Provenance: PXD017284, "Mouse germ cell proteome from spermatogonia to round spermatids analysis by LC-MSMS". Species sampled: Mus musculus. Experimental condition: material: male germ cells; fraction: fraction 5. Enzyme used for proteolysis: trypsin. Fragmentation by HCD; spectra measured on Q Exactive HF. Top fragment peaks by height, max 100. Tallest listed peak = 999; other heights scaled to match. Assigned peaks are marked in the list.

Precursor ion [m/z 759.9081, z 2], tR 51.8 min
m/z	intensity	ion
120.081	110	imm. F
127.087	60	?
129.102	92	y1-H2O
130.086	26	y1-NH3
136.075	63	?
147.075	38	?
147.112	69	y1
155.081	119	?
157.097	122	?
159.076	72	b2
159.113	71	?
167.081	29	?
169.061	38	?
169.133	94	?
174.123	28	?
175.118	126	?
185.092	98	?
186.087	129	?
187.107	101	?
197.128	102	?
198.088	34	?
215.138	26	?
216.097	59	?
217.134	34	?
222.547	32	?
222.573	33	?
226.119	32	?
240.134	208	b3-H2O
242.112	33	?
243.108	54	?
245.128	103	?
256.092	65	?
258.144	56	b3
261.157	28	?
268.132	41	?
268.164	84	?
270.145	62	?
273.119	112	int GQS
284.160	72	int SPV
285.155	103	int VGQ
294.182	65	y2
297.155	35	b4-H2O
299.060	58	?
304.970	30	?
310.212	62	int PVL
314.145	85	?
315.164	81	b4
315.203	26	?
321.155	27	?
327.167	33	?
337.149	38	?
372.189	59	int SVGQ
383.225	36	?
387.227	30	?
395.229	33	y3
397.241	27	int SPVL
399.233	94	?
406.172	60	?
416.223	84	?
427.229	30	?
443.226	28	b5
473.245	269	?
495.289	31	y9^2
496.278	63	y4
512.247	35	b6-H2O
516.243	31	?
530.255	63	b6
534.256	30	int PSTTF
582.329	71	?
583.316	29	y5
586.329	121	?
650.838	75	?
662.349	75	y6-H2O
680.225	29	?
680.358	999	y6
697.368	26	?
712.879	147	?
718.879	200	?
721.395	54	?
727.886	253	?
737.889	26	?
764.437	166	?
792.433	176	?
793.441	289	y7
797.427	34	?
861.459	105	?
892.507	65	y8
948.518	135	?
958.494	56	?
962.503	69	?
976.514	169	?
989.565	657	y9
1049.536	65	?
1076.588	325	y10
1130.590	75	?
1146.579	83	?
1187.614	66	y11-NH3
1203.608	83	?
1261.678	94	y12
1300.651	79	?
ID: ASVGQSPVLPSTTFK, probability 0.99
Mass error: -4.8 ppm; Share of listed intensity explained: 44%; Protein's organism: Mus musculus; Stretches of unproven order: A1-S2